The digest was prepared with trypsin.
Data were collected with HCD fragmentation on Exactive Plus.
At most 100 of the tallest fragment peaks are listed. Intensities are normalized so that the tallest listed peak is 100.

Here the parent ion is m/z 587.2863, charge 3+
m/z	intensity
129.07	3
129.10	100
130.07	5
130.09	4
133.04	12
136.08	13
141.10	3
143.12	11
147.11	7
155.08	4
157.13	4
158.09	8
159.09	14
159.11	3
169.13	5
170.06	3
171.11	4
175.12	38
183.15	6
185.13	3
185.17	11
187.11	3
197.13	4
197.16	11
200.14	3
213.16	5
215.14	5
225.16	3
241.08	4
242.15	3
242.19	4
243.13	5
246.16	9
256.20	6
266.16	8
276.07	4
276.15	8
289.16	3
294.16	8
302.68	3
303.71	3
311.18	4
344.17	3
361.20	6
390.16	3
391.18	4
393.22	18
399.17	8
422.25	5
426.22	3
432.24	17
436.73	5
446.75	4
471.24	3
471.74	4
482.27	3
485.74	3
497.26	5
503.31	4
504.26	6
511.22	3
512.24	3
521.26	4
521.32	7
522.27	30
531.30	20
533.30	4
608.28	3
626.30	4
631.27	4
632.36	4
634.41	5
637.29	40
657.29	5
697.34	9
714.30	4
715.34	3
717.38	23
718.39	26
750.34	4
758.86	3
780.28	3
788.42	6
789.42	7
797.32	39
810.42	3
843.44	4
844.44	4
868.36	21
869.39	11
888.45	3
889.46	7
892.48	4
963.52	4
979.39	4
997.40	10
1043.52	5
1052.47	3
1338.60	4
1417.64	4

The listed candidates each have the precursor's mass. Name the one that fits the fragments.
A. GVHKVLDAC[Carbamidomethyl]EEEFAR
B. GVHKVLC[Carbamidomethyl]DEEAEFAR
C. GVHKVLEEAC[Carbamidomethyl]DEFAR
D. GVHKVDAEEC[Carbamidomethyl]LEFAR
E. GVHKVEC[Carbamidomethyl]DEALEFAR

C; GVHKVLEEAC[Carbamidomethyl]DEFAR. Per candidate, the matched b and y ions number 9 for A, 9 for B, 18 for C, 8 for D and 8 for E.

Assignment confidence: 99%
Fragment annotation: 129.10 -> a2, 133.04 -> imm. C(cam), 158.09 -> y1-NH3, 175.12 -> y1, 185.17 -> int(VL-CO), 213.16 -> int(VL), 215.14 -> int(LE-CO), 243.13 -> int(LE), 246.16 -> y2, 266.16 -> a3, 276.07 -> int(C[Carbamidomethyl]D), 276.15 -> b3-H2O, 294.16 -> b3, 390.16 -> y6-H2O++, 393.22 -> y3, 399.17 -> y6++, 422.25 -> b4, 446.75 -> b8++, 482.27 -> b9++, 503.31 -> b5-H2O, 504.26 -> y4-H2O, 521.32 -> b5, 522.27 -> y4, 634.41 -> b6, 637.29 -> y5, 797.32 -> y6, 868.36 -> y7, 892.48 -> b8, 963.52 -> b9, 979.39 -> y8-H2O, 997.40 -> y8, 1338.60 -> y11